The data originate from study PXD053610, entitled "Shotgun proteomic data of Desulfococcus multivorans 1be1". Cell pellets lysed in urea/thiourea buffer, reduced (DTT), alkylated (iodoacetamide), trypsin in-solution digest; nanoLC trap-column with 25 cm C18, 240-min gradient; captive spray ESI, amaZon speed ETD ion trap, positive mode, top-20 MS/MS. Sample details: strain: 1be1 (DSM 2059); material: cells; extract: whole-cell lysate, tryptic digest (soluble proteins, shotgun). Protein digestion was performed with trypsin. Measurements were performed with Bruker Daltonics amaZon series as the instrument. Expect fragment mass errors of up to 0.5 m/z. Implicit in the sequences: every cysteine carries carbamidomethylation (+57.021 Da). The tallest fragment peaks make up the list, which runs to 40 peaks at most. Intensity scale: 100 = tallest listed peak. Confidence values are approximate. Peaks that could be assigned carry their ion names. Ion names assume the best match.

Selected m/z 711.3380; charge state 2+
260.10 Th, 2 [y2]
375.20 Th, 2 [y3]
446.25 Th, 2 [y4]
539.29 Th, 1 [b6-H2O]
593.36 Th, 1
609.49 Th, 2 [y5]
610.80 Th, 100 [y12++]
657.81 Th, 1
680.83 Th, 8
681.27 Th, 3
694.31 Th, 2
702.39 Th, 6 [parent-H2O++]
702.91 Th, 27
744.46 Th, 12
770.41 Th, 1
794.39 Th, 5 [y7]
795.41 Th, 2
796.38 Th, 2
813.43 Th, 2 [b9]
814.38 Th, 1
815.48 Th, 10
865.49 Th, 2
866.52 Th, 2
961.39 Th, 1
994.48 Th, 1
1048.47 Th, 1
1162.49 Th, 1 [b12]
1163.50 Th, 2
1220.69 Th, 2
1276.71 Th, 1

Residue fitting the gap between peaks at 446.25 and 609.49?
The gap amounts to 163.24; the matching residue is tyrosine (Y) at residue mass 163.06.

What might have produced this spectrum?
TTPEGAANAYADLK [very strong, 99%]